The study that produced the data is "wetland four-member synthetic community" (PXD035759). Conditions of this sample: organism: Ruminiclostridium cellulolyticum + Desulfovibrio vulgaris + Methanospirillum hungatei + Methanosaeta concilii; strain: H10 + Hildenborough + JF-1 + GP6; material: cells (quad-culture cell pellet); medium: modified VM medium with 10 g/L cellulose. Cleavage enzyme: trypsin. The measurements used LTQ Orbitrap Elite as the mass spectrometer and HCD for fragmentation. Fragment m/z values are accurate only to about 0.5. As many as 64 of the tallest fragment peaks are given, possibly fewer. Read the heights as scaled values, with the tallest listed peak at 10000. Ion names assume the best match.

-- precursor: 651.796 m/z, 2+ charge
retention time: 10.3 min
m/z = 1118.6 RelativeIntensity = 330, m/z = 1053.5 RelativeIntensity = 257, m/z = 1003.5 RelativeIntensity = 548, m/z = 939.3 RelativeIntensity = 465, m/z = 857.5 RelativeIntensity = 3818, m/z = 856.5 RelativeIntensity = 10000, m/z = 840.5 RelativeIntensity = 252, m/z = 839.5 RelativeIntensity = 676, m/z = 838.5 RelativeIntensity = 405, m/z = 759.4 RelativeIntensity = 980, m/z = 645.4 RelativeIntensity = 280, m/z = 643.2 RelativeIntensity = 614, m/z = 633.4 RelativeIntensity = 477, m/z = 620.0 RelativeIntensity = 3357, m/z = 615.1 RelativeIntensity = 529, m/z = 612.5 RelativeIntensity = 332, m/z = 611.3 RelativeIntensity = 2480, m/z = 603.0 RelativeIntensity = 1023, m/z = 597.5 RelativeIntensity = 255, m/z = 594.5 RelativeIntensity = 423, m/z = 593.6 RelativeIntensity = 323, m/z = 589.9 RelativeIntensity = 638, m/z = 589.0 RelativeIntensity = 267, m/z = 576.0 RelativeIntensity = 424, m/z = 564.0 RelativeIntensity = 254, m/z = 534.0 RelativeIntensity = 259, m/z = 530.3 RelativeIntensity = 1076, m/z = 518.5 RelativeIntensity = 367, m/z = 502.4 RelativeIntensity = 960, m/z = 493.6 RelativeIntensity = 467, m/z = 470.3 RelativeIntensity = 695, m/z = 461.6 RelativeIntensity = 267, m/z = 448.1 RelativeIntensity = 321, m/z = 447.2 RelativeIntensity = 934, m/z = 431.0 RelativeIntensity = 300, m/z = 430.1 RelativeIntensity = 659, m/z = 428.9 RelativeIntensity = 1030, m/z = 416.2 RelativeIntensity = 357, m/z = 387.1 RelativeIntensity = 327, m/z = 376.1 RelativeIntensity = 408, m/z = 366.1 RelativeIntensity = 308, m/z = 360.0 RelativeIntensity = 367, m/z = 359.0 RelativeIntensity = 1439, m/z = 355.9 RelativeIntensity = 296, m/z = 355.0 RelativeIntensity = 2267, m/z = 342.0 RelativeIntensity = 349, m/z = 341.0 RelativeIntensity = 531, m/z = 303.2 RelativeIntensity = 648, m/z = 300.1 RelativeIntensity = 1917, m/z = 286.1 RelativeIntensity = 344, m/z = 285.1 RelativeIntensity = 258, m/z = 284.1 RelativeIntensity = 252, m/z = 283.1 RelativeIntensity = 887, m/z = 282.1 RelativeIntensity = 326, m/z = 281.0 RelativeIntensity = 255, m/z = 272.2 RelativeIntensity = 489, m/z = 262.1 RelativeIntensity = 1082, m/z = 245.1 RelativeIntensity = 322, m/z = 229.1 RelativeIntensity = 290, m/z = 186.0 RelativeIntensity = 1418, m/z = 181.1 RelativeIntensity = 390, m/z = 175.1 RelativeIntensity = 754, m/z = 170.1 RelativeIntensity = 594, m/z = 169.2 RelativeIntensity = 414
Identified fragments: 175.1 [y1 +R]; 303.2 [y2 +Q]; 416.2 [y3 +I]; 530.3 [y4 +N]; 645.4 [y5 +D]; 759.4 [y6 +N]; 856.5 [y7 +P]; 428.9 [y7++]; 1003.5 [y8 +M[Oxidation]]; 502.4 [y8++]; 186.0 [b2 +AN]; 300.1 [b3 +N]; 447.2 [b4 +M[Oxidation]]; 838.5 [y7-H2O]; 839.5 [y7-NH3]; 169.2 [b2-NH3]; 282.1 [b3-H2O]; 283.1 [b3-NH3]; 272.2 [a3]; 448.1 [b4 isotope]; 840.5 [y7-NH3 isotope]; 857.5 [y7 isotope]
First choice: ANNM[Oxidation]PNDNIQR
ID confidence: 0.99
PTMs: oxidation on M4; Elemental formula: C50H83N19O20S; Calculated monoisotopic mass: 1301.5782 Da; Explained intensity: 53%; Observed mass: 1301.577 Da